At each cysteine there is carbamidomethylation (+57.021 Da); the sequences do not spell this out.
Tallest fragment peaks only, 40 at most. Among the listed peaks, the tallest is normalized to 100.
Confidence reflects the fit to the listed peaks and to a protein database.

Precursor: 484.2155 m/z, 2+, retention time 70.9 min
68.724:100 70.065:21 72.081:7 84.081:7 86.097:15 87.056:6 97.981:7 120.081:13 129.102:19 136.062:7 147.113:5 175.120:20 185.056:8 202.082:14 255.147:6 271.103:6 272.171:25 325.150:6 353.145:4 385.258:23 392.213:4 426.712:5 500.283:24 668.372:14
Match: SNS(+79.97)VDIPR
Confidence: very strong
Formula: C36H63N12O17P
Monoisotopic mass: 966.4172 Da
Error: -0.8 ppm
Intensity explained: 52%
Bonds covered: 5 of 7
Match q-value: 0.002
Protein: Rab-GAP TBC domain-containing protein (tbc-9, G5EBE2)
Position in protein: 985-992
Residues the ladder does not order: S1-N2, S3-V4
Identified fragments: P immonium = 70.065; V immonium = 72.081; L/I immonium = 86.097; N immonium = 87.056; y1 = 175.120; b2-NH3 = 185.056; b2 = 202.082; y2-NH3 = 255.147; b3-H3PO4 = 271.103; y2 = 272.171; y3 = 385.258; y4 = 500.283; y6-H3PO4 = 668.372

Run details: organism=Caenorhabditis elegans. Experimental condition: material: whole animals, neuronal proteins labelled by TurboID; genotype: pkc-1(nj3) loss of function; pan-neuronal TurboID; time: young adult; extract: streptavidin-enriched proteins, phosphopeptides. The protein sample was treated with trypsin for digestion. MS2 spectra: HCD, acquired on Q Exactive HF.